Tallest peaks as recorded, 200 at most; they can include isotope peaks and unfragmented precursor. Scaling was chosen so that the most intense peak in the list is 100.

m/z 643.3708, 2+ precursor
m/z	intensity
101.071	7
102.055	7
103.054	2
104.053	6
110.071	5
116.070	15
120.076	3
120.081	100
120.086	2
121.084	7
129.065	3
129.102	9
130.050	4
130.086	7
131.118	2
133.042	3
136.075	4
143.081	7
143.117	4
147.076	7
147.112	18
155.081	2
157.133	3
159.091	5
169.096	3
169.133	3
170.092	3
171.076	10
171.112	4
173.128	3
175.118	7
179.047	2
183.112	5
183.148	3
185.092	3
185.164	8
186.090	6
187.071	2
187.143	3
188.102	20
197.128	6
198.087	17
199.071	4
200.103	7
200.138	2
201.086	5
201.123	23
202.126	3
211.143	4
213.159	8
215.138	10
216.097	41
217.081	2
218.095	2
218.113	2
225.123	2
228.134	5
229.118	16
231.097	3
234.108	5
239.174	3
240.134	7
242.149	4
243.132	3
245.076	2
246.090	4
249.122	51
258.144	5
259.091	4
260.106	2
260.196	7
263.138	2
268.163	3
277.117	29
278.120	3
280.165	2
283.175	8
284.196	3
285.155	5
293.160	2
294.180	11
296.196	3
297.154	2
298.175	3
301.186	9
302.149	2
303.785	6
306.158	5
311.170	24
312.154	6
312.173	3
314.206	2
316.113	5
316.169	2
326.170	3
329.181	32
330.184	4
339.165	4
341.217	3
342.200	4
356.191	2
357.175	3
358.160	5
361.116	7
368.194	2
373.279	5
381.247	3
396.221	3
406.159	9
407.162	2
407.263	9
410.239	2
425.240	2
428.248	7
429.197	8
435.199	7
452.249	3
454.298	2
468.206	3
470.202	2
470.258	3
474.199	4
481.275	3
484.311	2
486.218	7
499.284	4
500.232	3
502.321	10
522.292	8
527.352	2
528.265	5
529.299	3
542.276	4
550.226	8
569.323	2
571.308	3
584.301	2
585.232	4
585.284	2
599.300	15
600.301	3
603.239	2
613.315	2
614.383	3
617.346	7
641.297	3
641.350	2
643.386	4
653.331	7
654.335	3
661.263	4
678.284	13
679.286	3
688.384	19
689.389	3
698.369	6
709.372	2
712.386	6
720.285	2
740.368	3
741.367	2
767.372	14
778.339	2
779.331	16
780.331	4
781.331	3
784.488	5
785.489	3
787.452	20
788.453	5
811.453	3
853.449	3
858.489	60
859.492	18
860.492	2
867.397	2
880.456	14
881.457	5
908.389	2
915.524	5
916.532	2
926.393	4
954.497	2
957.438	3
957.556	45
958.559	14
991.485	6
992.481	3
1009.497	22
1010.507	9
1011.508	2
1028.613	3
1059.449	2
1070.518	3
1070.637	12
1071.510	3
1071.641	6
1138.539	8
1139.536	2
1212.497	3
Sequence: NTLVAVADELIK
Match probability: 99%
Monoisotopic mass: 1284.7289 Da | Error: -1.5 ppm | Bond coverage: 10 of 11 | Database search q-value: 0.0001 | Source protein: Spectrin beta chain (LOC116290061, A0A6P8HCV3) | Specificity: one end was not made by the enzyme
Ion assignments: 858.489 (y8); 957.556 (y9); 216.097 (b2); 329.181 (b3); 311.170 (b3-H2O); 787.452 (y7); 188.102 (a2); 688.384 (y6); 859.492 (y8 iso1); 147.112 (y1); 198.087 (b2-H2O); 958.559 (y9 iso1); 1070.637 (y10); 502.321 (y4); 129.102 (y1-H2O); 301.186 (a3); 429.197 (internal ADEL); 102.055 (E immonium); 260.196 (y2); 617.346 (y5); 428.248 (b4); 130.086 (y1-NH3); 312.154 (b3-NH3); 1071.641 (y10 iso1); 373.279 (y3); 788.453 (y7 iso1); 358.160 (internal DEL); 316.113 (internal ADE); 242.149 (internal AVA); 199.071 (b2-NH3); 330.184 (b3 iso1); 499.284 (b5); 357.175 (internal AVAD); 689.389 (y6 iso1); 284.196 (internal LVA); 296.196 (internal TLV-H2O); 341.217 (internal VAVA); 481.275 (b5-H2O); 312.173 (b3-H2O iso1); 410.239 (b4-H2O); 484.311 (y4-H2O); 860.492 (y8 iso2); 314.206 (internal TLV)

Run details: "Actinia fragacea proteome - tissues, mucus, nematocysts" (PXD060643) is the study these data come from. Material from Actinia fragacea was analysed. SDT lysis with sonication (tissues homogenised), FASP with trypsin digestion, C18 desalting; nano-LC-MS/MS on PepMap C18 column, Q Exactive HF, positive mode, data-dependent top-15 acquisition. Sample details: extract: SDT buffer protein extract, trypsin digest. Proteolysis: trypsin. Instrument: Q Exactive HF, HCD.